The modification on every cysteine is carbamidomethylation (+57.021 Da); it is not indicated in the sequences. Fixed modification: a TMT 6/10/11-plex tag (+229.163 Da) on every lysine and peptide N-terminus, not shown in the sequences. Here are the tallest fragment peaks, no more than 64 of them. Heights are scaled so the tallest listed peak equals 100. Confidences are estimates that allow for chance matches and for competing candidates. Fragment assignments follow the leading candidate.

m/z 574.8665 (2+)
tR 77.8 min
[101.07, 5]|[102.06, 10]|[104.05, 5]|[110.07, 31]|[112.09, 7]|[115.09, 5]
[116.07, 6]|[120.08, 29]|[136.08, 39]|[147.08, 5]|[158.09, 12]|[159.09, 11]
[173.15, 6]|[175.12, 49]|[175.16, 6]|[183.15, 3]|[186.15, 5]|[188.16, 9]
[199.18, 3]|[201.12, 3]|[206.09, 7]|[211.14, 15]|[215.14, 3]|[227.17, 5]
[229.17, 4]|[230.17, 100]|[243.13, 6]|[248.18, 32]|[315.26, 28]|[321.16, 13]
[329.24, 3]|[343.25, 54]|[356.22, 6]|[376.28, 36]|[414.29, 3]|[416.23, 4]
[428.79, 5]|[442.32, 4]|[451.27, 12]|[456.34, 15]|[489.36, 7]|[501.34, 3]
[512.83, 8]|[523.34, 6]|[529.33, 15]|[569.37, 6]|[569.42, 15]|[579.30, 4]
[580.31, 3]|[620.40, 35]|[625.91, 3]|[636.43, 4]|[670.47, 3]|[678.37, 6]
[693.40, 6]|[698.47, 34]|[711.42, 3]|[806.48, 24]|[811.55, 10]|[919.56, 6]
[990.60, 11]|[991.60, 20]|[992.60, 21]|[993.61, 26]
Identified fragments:
- y1 +R, 175.12
- y3 +LY, 451.27
- y4 +E, 580.31
- y5 +L, 693.40
- y6 +L, 806.48
- b1 +L, 343.25
- b2 +L, 456.34
- b3 +L, 569.42
- b4 +E, 698.47
- b5 +L, 811.55
- y1-17, 158.09
- y2-17, 321.16
- a1, 315.26
- a4, 670.47
- internal LLE, 356.22
- E immonium, 102.06
- R-17 immonium, 112.09
- Y immonium, 136.08
- cleaved tag, 230.17
Top candidate: LLLELYR
Estimated probability: 99%
Chemical formula: C52[13C]4H94N11[15N]O13; Theoretical neutral mass: 1147.7168 Da; Explained intensity: 50%; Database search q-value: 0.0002; Protein match: Neutral alpha-glucosidase AB (GANAB, I3JCS3); Residues: 80-86

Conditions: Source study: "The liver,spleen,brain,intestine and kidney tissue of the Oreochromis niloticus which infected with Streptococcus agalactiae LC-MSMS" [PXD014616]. The sample is from Oreochromis niloticus niloticus. Conditions of this sample: fraction: 10. The digesting enzyme was trypsin. MS instrument: Q Exactive | fragmentation: HCD.